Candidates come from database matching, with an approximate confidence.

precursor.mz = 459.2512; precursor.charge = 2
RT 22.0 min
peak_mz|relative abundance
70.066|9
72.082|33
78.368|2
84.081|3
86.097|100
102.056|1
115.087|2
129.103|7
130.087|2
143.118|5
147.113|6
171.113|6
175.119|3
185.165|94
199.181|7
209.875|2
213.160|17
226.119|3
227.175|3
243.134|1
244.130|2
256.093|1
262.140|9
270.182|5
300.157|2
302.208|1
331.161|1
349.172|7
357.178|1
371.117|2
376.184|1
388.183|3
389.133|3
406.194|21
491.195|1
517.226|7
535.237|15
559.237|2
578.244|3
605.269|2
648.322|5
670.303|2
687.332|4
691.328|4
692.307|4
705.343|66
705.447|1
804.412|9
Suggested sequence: LVGLEGSDK (99%)
Chemical formula: C39H68N10O15 | Calculated monoisotopic mass: 916.4866 Da | Precursor error: +1.4 ppm | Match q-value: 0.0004 | Residues the ladder does not order: none
Peak annotations: 72.082 -> V immonium; 84.081 -> K-17 immonium; 86.097 -> L/I immonium; 102.056 -> E immonium; 129.103 -> y1-18; 130.087 -> y1-17; 143.118 -> int GL-28; 147.113 -> y1; 171.113 -> int GL; 185.165 -> a2; 213.160 -> b2; 243.134 -> int LE; 244.130 -> y2-18; 262.140 -> y2; 270.182 -> b3; 300.157 -> int GLE; 331.161 -> y3-18; 349.172 -> y3; 357.178 -> int GLEG; 388.183 -> y4-18; 389.133 -> int EGSD; 406.194 -> y4; 517.226 -> y5-18; 535.237 -> y5; 648.322 -> y6; 687.332 -> y7-18; 705.343 -> y7; 804.412 -> y8

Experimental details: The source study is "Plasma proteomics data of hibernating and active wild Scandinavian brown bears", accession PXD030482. The sample derives from Ursus arctos arctos. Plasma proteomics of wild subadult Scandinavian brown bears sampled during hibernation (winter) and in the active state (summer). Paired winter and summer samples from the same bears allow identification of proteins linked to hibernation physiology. Conditions of this sample: material: blood plasma (EDTA); extract: 50K MWCO filter permeate. Proteins were digested with trypsin. Fragmentation was carried out by HCD, with Q Exactive HF as the instrument.